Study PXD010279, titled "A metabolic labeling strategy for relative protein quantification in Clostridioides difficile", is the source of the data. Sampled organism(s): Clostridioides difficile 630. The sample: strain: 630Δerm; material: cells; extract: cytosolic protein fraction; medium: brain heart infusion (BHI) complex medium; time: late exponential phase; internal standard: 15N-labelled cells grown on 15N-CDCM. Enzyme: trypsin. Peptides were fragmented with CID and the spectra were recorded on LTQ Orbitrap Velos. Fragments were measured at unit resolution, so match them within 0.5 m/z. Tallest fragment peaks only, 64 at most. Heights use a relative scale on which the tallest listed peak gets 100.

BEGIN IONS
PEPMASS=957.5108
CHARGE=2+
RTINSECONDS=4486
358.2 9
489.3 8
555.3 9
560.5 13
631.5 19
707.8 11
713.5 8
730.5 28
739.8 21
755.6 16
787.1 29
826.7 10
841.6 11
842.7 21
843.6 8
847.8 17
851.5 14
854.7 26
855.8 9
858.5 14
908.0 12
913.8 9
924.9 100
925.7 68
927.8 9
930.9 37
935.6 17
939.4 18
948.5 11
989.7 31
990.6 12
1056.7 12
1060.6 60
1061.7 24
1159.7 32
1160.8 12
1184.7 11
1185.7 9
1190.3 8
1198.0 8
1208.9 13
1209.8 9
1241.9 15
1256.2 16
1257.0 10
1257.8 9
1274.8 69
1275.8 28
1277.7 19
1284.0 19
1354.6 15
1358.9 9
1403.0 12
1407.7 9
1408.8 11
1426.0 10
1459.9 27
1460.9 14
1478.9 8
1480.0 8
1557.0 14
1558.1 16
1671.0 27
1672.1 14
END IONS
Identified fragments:
1274.8 → y12
925.7 → b9
1060.6 → y10
1159.7 → y11
989.7 → y9
787.1 → y15++
1275.8 → y12 isotope
730.5 → y7
1459.9 → y14
1671.0 → b16
854.7 → b8
1061.7 → y10 isotope
631.5 → y6
1558.1 → b15 isotope
755.6 → b7
1460.9 → y14 isotope
851.5 → y16++
1672.1 → b16 isotope
1557.0 → b15
858.5 → y8
560.5 → y5
1160.8 → y11 isotope
1403.0 → y13
1056.7 → b10
990.6 → y9 isotope
1408.8 → b14-NH3
841.6 → y8-NH3
1184.7 → b11
948.5 → precursor-H2O++
1426.0 → b14
826.7 → a8
1185.7 → b11 isotope
358.2 → y3
855.8 → b8 isotope
713.5 → y7-NH3
489.3 → y4
First choice: VLELGKDVAMQVAAMNPK, probability 99%
Modified residues: none; Molecular formula: C83H144N22O25S2; Calculated mass: 1913.0114 Da; Precursor error: -2.3 ppm; Share of listed intensity explained: 62%; Bonds covered: 15 of 17; Neutral mass: 1913.007 Da; Stretches of unproven order: V1-L2, P17-K18